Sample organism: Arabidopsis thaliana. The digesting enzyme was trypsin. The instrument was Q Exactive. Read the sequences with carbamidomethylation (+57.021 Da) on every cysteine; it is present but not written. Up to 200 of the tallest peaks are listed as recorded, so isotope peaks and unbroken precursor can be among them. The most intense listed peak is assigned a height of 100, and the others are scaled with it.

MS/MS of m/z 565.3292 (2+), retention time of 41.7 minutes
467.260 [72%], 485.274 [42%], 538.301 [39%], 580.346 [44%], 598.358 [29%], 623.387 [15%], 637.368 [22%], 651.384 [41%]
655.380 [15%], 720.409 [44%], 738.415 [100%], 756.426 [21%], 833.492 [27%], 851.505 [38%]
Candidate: TVGAGVIGTILE, probability 85%; or something unlisted, probability 15%
Modified residues: none
Monoisotopic mass: 1128.6390 Da
Error: +4.3 ppm
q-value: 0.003
Order taken from the database: T1-V6, I10-E12
Fragment assignments: 467.260 b6-H2O+, 485.274 b6+, 580.346 b7-H2O+, 598.358 b7+, 637.368 b8-H2O+, 655.380 b8+, 738.415 b9-H2O+, 756.426 b9+, 851.505 b10-H2O+